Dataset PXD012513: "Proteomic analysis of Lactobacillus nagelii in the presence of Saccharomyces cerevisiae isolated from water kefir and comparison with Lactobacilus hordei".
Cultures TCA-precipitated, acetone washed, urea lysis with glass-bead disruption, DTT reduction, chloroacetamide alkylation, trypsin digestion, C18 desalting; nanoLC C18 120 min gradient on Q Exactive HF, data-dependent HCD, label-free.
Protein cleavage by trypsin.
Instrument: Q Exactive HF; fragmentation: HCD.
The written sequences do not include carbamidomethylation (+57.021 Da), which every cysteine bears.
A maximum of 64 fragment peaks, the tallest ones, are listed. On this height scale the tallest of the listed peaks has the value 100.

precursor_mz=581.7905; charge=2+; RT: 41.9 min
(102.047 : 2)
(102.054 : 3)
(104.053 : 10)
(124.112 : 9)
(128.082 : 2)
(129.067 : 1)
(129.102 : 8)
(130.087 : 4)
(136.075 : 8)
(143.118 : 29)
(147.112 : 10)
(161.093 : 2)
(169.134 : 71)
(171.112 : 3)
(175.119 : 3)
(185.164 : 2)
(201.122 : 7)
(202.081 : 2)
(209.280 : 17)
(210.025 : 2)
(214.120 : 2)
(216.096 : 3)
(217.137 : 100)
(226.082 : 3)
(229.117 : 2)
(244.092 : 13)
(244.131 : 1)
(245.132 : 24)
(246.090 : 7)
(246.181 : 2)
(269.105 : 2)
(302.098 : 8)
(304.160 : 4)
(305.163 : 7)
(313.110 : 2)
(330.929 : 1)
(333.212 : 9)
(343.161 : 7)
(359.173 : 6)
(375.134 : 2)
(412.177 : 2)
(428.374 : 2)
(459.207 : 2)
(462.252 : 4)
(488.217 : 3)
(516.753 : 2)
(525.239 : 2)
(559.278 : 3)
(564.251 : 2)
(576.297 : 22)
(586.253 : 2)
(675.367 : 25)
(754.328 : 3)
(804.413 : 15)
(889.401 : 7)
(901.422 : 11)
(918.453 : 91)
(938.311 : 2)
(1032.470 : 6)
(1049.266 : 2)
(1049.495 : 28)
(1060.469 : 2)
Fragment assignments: {"147.112": "y1 +K", "246.181": "y2 +V", "333.212": "y3 +S", "462.252": "y4 +E", "576.297": "y5 +N", "675.367": "y6 +V", "804.413": "y7 +E", "918.453": "y8 +N", "1049.495": "y9 +M", "245.132": "b2 +IM", "359.173": "b3 +N", "488.217": "b4 +E", "129.102": "y1-H2O", "130.087": "y1-NH3", "559.278": "y5-NH3", "901.422": "y8-NH3", "1032.470": "y9-NH3", "217.137": "a2", "201.122": "int. EV-CO", "214.120": "int. VN", "216.096": "int. NE-CO", "226.082": "int. NE-H2O", "229.117": "int. EV", "244.092": "int. NE", "246.090": "int. MN", "343.161": "int. NEV", "375.134": "int. MNE", "102.054": "imm(E)", "104.053": "imm(M)"}
Suggested sequence: IMNEVNESVK - 0.99
Elemental formula: C48H83N13O18S; Calculated mass: 1161.5700 Da; Precursor mass error: -3.0 ppm; Intensity explained: 67%; Protein match: Chemotaxis protein (BSQ49_08335, A0A3S6QQ50); Protein positions: 34-43